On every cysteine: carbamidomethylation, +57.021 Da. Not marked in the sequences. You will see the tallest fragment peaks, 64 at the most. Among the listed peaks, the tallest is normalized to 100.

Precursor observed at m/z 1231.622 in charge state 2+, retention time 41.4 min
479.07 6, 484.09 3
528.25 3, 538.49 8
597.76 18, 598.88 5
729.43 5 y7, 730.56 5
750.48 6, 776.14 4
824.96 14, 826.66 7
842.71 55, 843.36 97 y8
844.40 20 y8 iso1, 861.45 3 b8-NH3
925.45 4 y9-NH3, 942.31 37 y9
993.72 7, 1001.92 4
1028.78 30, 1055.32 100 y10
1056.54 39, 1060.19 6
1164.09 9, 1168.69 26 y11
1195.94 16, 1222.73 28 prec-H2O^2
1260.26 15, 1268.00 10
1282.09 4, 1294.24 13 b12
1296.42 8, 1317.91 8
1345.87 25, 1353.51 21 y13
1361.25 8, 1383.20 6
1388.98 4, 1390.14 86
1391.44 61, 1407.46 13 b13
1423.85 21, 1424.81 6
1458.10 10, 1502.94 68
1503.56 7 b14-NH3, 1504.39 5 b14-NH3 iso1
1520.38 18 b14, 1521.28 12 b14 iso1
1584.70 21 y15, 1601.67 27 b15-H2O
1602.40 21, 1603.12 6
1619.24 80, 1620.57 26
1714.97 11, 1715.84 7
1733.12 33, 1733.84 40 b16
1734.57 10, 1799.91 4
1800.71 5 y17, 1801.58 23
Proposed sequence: QLYGTVSECAANILVNPADAEVK (90%)
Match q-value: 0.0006 | Protein match: Putative membrane-anchored protein (C8U37_1138, A0A2T5III2) | Location: 69-91 | Organism: Trichococcus patagoniensis | Order not shown by the fragments: Q1-V6, S7-E8, C9-A10, A11-N12, P17-K23

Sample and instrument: The specimen is from Trichococcus patagoniensis. Conditions of this sample: strain: DSM 18806T; material: cells; treatment: growth at 30 °C; extract: French press lysate, in-gel tryptic digest; fraction: gel slice d. Proteins were proteolysed with trypsin. Fragmentation by CID; spectra measured on LTQ Orbitrap. Expect fragment mass errors of up to 0.5 m/z.